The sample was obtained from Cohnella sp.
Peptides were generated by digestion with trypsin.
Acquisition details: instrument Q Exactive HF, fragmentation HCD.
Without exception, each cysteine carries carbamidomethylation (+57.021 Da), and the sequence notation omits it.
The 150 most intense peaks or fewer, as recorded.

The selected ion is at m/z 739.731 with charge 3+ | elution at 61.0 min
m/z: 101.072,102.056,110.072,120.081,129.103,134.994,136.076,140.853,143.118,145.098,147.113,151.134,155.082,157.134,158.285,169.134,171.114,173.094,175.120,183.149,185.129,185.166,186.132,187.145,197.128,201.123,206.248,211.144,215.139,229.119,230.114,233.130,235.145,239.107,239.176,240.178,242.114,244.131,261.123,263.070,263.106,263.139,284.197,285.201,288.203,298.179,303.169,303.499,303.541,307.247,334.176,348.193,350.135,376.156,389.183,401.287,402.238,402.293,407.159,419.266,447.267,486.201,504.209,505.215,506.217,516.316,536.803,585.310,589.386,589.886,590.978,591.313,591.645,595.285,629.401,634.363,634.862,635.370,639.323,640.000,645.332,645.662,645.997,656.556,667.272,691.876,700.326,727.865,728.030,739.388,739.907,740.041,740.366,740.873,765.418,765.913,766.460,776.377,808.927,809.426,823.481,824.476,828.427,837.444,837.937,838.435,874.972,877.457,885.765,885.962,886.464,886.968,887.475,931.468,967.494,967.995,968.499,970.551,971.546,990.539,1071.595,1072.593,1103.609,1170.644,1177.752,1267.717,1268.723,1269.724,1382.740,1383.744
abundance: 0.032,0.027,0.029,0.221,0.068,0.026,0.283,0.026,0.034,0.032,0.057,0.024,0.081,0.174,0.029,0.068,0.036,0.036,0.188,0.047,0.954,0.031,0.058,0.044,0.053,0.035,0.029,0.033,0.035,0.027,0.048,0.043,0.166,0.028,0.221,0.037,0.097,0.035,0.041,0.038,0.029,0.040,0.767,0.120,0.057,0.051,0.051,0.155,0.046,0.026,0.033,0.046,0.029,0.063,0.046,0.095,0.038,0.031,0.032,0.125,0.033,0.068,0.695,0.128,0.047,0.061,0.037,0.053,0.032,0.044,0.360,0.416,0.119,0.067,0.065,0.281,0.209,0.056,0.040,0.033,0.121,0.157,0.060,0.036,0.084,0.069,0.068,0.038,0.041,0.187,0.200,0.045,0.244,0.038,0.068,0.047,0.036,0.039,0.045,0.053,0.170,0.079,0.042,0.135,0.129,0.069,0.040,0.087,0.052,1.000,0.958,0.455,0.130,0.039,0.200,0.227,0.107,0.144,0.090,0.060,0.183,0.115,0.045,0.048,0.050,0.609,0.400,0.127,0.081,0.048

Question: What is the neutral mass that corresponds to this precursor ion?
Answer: By the relation M = (m/z − 1.00728) × 3, M is 2216.171 Da.

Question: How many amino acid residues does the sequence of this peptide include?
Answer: The peptide is 20 residues long.

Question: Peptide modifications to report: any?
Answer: None.

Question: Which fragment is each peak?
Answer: y1+ +R 175.120; y2+ +I 288.203; y3+ +I 401.287; y4+ +D 516.316; y5+ +L 629.401; y6+ +H 766.460; y7+ +G 823.481; y8+ +F 970.551; y9+ +T 1071.595; y11+ +PV 1267.717; y11++ 634.363; y12+ +D 1382.740; y12++ 691.876; y13++ +F 765.418; y14++ +S 808.927; y15++ +G 837.444; y16++ +P 885.962; y17++ +Y 967.494; y17+++ 645.332; b2+ +IA 185.129; b3+ +V 284.197; b4+ +Y 447.267; y15-H2O++ 828.427; y16-NH3++ 877.457; a2+ 157.134; a4+ 419.266; internal AV-CO 143.118; internal PG 155.082; internal PV-CO 169.134; internal AV 171.114; internal PV 197.128; internal VT 201.123; internal LD 229.119; internal YP-CO 233.130; internal VY-CO 235.145; internal PGS 242.114; internal YP 261.123; internal FD 263.106; internal VY 263.139; internal PVT 298.179; internal AVY 334.176; internal VTF 348.193; internal SFD 350.135; internal PGSF 389.183; internal GSFD 407.159; internal PGSFD 504.209; internal PVTFGH 639.323; immonium H 110.072; immonium F 120.081; immonium Y 136.076; b2+ iso1 186.132; b3+ iso1 285.201; y3+ iso1 402.293; internal PGSFD iso1 505.215; internal PGSFD iso2 506.217; y11++ iso1 634.862; y17+++ iso1 645.662; y17+++ iso2 645.997; y13++ iso1 765.913; y14++ iso1 809.426; y16++ iso1 886.464; y16++ iso2 886.968; y16++ iso3 887.475; y17++ iso1 967.995; y17++ iso2 968.499; y8+ iso1 971.546; y9+ iso1 1072.593; y11+ iso1 1268.723; y11+ iso2 1269.724; y12+ iso1 1383.744

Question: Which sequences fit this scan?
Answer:
1) IAVYPGSFDPVTFGHLDIIR 99%